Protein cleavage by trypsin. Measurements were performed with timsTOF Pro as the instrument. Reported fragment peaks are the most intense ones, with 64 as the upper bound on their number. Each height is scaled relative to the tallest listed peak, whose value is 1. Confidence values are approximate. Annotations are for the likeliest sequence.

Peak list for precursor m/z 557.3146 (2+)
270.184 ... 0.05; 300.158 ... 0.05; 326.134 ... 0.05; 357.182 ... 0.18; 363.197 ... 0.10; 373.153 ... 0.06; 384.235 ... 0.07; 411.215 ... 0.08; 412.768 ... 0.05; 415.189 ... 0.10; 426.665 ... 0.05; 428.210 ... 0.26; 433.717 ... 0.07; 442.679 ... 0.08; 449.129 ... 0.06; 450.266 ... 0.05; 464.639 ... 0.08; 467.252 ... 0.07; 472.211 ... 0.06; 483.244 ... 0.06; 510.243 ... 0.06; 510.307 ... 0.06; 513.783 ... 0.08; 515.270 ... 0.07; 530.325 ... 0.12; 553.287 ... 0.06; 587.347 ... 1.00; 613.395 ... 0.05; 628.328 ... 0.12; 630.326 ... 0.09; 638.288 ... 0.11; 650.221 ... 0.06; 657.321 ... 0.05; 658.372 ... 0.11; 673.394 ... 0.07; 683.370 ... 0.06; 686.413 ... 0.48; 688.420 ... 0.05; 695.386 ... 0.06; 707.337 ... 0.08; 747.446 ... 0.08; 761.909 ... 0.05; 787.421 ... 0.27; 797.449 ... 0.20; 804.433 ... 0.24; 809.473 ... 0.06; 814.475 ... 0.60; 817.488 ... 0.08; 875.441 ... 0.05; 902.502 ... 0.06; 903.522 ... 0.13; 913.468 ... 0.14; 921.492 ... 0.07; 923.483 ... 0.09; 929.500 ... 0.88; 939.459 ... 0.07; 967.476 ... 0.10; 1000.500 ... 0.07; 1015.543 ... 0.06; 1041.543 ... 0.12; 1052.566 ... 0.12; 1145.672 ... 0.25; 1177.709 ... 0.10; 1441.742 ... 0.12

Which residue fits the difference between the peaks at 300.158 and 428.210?
gap=128.052; residue=glutamine (Q); residue mass=128.059

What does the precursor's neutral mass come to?
The calculation (m/z − 1.00728) × 2 returns 1112.615 Da.

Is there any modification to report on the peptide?
No modification to report.

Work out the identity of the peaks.
y4+ = 530.33, y5+ +G = 587.35, y6+ +V = 686.41, y7+ +Q = 814.48, y8+ +D = 929.50, b3+ +ALD = 300.16, b4+ +Q = 428.21, y7-NH3+ = 797.45, b9-H2O+ = 921.49

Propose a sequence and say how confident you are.
ALDQVGLEIR
Probability: 0.99

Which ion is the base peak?
The ion at m/z 587.347 is y5+, corresponding to the last 5 residues (GLEIR), charge 1+.

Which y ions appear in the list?
y4, y5, y6, y7 and y8.